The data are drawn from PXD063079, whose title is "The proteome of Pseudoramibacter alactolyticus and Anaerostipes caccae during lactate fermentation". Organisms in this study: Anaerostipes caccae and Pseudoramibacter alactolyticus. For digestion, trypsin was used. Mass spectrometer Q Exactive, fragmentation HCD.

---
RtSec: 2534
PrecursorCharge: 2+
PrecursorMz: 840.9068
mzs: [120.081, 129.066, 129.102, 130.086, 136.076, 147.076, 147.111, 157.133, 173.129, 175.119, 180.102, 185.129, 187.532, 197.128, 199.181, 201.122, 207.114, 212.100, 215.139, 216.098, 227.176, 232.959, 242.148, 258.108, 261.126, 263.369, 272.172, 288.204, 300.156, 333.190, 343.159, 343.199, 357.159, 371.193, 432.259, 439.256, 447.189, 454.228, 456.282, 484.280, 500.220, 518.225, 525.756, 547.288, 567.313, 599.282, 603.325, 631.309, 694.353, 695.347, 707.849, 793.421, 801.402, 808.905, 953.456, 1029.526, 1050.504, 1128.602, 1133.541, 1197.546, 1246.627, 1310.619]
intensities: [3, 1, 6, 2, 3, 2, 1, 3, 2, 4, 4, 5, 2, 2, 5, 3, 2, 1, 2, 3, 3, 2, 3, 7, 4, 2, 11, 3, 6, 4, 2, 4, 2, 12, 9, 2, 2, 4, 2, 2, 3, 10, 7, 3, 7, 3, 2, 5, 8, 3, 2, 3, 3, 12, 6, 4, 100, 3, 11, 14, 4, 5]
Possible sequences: {"IAGELM[+15.9949]PC[+57.0215]VFDVSAR": "99%"}
Modifications: oxidation on M6 and carbamidomethylation on C8
Molecular formula: C72H117N19O23S2
Calculated monoisotopic mass: 1679.8011 Da
Error: -1.2 ppm
Matched intensity: 73%
Bond coverage: 12 of 14
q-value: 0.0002
Organism: Anaerostipes caccae
Observed mass: 1679.799 Da
Order not shown by the fragments: I1-A2, S13-A14
Fragment annotation: 120.081 -> imm(F) | 129.066 -> AG internal | 157.133 -> a2 | 175.119 -> y1 | 185.129 -> b2 | 242.148 -> b3 | 258.108 -> AGE internal | 261.126 -> LM[+15.9949] internal | 300.156 -> GEL internal | 333.190 -> y3 | 343.199 -> a4 | 357.159 -> PC[+57.0215]V internal | 371.193 -> b4 | 432.259 -> y4 | 447.189 -> GELM[+15.9949] internal | 456.282 -> a5 | 484.280 -> b5 | 525.756 -> y9++ | 547.288 -> y5 | 567.313 -> b6-CH4SO | 599.282 -> y10++ | 631.309 -> b6 | 694.353 -> y6 | 793.421 -> y7 | 808.905 -> precursor-CH4SO++ | 953.456 -> y8 | 1050.504 -> y9 | 1133.541 -> y10-CH4SO | 1197.546 -> y10 | 1246.627 -> y11-CH4SO | 1310.619 -> y11